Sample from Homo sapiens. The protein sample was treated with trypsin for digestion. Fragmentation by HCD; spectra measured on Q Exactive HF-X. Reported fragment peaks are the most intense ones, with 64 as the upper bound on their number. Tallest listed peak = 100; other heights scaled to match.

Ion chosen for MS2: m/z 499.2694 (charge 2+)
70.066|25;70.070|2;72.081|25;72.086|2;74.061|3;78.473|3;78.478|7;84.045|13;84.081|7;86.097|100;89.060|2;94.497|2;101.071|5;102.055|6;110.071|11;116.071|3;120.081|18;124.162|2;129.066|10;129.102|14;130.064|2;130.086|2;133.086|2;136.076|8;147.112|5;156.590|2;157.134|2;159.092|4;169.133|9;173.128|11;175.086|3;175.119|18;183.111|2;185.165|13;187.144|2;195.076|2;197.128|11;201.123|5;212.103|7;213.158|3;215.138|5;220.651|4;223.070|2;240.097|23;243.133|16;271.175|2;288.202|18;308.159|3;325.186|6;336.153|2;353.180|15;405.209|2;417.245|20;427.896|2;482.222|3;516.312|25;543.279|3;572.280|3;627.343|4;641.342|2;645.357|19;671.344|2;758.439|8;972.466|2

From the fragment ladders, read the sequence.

The precursor has m/z 499.2694 and charge 2+, which gives a neutral mass of 996.524 Da.

y series from the C-terminal end, starting value H2O + H+ (19.018):
y1 175.119: +156.101 = R
y2 288.202: +113.083 = L/I
y3 417.245: +129.043 = E
y4 516.312: +99.067 = V
y5 645.357: +129.045 = E
y6 758.439: +113.082 = L/I
Last y -> MH+ (whole peptide): 239.09 = a gap of unknown composition

b series, read from the N-terminus, beginning at a proton (1.007):
b(n) 240.097: +239.090 = a gap of unknown composition
b(n) 353.180: +113.083 = L/I
b(n) 482.222: +129.042 = E

These singly charged ions give only part of the sequence: {239.090}LEVELR. L stands for leucine or isoleucine, which have the same mass.

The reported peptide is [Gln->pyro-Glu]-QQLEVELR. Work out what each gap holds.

Gap 239.090 -> [Gln->pyro-Glu]-QQ (239.091)
Total: 996.524 Da calculated, 996.524 Da from the precursor.

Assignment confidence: high, 99%
Fragment matches: 72.081 is imm V | 84.045 is a1 | 86.097 is imm L/I | 101.071 is imm Q | 102.055 is imm E | 175.119 is y1 | 212.103 is a2 | 215.138 is int LE-CO | 223.070 is b2-NH3 | 240.097 is b2 | 243.133 is int LE | 271.175 is y2-NH3 | 288.202 is y2 | 325.186 is a3 | 336.153 is b3-NH3 | 353.180 is b3 | 417.245 is y3 | 482.222 is b4 | 516.312 is y4 | 627.343 is y5-H2O | 645.357 is y5 | 758.439 is y6